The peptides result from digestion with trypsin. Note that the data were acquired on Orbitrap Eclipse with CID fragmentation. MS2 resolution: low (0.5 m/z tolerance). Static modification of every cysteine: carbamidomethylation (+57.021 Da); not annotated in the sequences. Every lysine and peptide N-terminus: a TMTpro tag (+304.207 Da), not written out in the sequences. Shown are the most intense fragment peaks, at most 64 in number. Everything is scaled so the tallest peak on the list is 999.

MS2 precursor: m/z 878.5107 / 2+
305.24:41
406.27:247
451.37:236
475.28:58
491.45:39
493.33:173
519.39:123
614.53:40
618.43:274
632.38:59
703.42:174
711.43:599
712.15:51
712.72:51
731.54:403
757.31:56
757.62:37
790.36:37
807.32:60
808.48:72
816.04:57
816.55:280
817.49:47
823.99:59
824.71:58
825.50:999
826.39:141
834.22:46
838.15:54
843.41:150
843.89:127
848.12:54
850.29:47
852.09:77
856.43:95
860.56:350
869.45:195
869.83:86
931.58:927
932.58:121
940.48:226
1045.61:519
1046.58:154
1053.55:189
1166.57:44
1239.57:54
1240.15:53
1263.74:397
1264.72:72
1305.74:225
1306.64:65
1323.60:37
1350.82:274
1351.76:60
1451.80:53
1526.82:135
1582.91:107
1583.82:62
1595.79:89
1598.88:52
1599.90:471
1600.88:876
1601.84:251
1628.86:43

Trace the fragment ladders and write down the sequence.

For the precursor at m/z 878.5107 in charge state 2+, the neutral mass is 1755.007 Da.

y series, C-terminal residue first, counted from water plus a proton (19.018):
y1 451.37: +432.35 = K(+304.21)
y2 614.53: +163.16 = Y
y3 711.43: +96.90 = P
y4 825.50: +114.07 = N
y5 940.48: +114.98 = D
y6 1053.55: +113.07 = L/I
y7 1166.57: +113.02 = L/I
y8 1263.74: +97.17 = P
y9 1350.82: +87.08 = S
Taking the last y ion from MH+ leaves 405.19 = T with the terminal +304.21

b fragments, read from the N-terminus, starting with one proton (1.007):
b1 406.27: +405.26 = T with the terminal +304.21
b2 493.33: +87.06 = S
b4 703.42: +210.09 = maybe L/I + P; order not shown
b5 816.55: +113.13 = L/I
b6 931.58: +115.03 = D
b7 1045.61: +114.03 = N
b9 1305.74: +260.13 = maybe E + M, or F + L/I, or L/I + M(+15.99), or P + Y; order not shown
From the last b ion to the whole peptide (MH+ - H2O): 432.26 = K(+304.21)

The peptide assignment is TSPLLDNPYK, for which the calculated mass is 1755.006 Da. The masses do not tell L from I, so that choice is not read from the ladders.

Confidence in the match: 99%
Peak labels:
b(1)	406.27
y(1)	451.37
b(2)-H2O	475.28
b(2)	493.33
y(2)	614.53
y(8)++	632.38
b(4)	703.42
y(3)	711.43
y(4)-NH3	808.48
b(5)	816.55
b(5) 13C	817.49
y(4)	825.50
y(4) 13C	826.39
precursor-H2O++	869.45
b(6)	931.58
b(6) 13C	932.58
y(5)	940.48
b(7)	1045.61
b(7) 13C	1046.58
y(6)	1053.55
y(7)	1166.57
y(8)	1263.74
y(8) 13C	1264.72
b(9)	1305.74
b(9) 13C	1306.64
y(9)	1350.82
y(9) 13C	1351.76